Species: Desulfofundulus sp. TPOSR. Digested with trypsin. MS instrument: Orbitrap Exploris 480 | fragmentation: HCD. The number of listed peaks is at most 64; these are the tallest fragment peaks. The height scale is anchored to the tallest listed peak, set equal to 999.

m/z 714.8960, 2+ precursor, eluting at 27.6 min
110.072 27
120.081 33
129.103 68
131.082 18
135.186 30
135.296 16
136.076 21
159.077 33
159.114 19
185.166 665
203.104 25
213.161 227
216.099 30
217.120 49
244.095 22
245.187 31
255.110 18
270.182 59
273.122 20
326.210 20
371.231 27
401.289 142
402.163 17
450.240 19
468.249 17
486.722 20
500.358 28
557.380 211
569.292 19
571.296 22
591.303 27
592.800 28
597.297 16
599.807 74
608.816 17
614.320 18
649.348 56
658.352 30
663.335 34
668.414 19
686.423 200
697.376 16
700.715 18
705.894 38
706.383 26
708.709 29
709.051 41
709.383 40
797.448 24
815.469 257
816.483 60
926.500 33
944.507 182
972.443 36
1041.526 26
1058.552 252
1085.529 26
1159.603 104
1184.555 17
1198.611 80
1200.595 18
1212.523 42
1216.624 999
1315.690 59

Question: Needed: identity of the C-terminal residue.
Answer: Leucine or isoleucine, symbol L/I.

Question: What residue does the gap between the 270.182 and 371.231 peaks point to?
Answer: Delta = 101.049; match: threonine (T) (residue mass 101.048).

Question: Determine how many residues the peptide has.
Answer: 13 residues.

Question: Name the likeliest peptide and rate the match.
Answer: LVGTNEEEGVRIL, probability 99%

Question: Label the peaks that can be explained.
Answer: internal GT-28 at 131.082; internal GT at 159.077; a2 at 185.166; b2 at 213.161; internal TN at 216.099; internal NE at 244.095; y2 at 245.187; internal GTN-18 at 255.110; b3 at 270.182; internal GTN at 273.122; b4 at 371.231; y3 at 401.289; internal GTNE at 402.163; b5-17 at 468.249; y4 at 500.358; y5 at 557.380; y10-18^2 at 571.296; b11^2 at 592.800; y11-18^2 at 599.807; y11^2 at 608.816; b6 at 614.320; b12^2 at 649.348; y12^2 at 658.352; y6-18 at 668.414; y6 at 686.423; precursor-17^2 at 706.383; y7-18 at 797.448; y7 at 815.469; y8-18 at 926.500; y8 at 944.507; y9-17 at 1041.526; y9 at 1058.552; y10 at 1159.603; y11-18 at 1198.611; y11 at 1216.624; y12 at 1315.690

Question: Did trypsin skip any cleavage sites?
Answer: Uncut after R11; total 1.

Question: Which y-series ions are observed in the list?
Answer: y2, y3, y4, y5, y6, y7, y8, y9, y10, y11 and y12.